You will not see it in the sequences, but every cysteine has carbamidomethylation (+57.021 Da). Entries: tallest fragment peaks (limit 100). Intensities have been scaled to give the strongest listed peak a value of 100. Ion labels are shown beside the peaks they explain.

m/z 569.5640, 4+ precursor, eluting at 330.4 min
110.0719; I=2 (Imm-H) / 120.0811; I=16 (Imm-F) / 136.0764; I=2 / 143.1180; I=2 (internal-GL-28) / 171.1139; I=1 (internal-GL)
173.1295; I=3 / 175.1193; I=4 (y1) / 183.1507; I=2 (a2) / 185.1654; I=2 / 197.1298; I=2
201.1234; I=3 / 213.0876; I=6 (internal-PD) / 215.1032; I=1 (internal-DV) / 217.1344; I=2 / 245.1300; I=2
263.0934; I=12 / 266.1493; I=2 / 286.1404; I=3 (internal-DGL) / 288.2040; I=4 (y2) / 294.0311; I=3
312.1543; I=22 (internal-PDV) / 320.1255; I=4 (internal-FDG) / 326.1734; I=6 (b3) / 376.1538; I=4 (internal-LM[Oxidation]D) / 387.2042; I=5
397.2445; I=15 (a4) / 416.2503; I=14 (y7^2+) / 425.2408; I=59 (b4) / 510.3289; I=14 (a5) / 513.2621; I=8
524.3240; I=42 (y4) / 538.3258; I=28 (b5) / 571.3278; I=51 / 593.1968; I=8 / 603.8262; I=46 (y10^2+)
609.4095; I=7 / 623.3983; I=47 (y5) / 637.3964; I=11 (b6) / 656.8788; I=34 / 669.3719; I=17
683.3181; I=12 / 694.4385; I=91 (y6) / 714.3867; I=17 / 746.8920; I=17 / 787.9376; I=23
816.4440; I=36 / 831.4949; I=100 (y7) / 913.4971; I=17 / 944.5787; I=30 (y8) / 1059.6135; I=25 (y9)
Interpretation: LPDVIVFDGLM[Oxidation]DLHAVVHLR - confident, 99%
PTMs: oxidation on M11
Molecular formula: C104H167N27O28S
Monoisotopic mass: 2274.2195 Da
Precursor error: +3.3 ppm
Share of listed intensity explained: 68%
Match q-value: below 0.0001
Protein match: Eukaryotic translation initiation factor 3 subunit M (BN1205_006590, B9PQ71)
Order taken from the database: L1-D3, F7-L10, V17-H18

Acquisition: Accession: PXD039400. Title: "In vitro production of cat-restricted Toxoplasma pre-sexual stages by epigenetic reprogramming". Organisms in this study: Homo sapiens and Toxoplasma gondii RH. The sample was digested using trypsin. The mass spectrometer used for acquisition was Q Exactive HF.